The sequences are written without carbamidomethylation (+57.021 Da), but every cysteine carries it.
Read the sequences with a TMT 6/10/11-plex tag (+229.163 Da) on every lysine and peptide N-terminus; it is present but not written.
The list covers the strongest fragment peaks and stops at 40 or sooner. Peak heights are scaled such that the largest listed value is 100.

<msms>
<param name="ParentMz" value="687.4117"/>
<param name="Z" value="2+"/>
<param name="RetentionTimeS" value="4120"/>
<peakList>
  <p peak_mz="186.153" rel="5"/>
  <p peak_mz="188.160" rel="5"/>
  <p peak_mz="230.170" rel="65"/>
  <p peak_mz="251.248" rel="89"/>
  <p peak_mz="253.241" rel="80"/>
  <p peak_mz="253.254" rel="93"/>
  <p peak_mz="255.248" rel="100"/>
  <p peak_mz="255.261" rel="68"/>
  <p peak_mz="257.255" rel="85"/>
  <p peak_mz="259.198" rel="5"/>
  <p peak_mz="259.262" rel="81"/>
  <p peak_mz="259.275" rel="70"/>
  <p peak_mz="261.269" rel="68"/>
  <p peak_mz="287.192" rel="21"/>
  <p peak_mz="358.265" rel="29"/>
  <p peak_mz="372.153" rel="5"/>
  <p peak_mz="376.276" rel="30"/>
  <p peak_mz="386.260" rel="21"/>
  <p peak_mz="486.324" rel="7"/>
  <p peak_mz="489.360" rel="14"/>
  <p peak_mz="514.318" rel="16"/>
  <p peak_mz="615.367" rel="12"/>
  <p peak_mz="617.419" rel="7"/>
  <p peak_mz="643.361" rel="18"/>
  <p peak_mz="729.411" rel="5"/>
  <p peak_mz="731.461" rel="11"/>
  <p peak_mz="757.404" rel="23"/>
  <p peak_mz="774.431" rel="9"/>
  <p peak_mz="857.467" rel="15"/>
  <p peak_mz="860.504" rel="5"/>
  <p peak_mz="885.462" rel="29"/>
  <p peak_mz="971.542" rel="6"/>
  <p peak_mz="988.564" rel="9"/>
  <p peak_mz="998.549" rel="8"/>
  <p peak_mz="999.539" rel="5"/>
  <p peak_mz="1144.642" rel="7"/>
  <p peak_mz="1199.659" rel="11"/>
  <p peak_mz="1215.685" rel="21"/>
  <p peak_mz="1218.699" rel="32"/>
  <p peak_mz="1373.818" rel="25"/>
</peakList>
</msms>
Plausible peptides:
#1 GVQENQIK [0.99]
Mods: only the fixed ones | Calculated monoisotopic mass: 1372.8080 Da | Mass error: +0.6 ppm | Explained intensity: 32% | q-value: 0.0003 | From protein: ATP-binding cassette, subfamily A (ABC1), member 3 (MGAL_10B056022, A0A8B6BL19) | Position in protein: 1536-1543 | Protein's organism: Mytilus galloprovincialis
Fragment annotation: {"230.170": "tag ion", "259.198": "a1", "287.192": "b1", "358.265": "a2", "372.153": "internal QEN", "376.276": "y1", "386.260": "b2", "486.324": "a3", "489.360": "y2", "514.318": "b3", "615.367": "a4", "617.419": "y3", "643.361": "b4", "729.411": "a5", "731.461": "y4", "757.404": "b5", "857.467": "a6", "860.504": "y5", "885.462": "b6", "971.542": "y6-NH3", "988.564": "y6", "998.549": "b7", "1373.818": "precursor"}

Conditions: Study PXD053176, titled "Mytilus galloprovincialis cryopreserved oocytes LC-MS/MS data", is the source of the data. The sample is from Mytilus galloprovincialis. Sample details: material: oocytes; multiplexed conditions: seawater control, DMSO 1.5 M, ethylene glycol 1.5 M, each cryoprotectant with flash freezing or monitored slow freezing; fraction: 4. Digestion of the proteins employed trypsin. The mass spectrometer was LTQ Orbitrap Elite.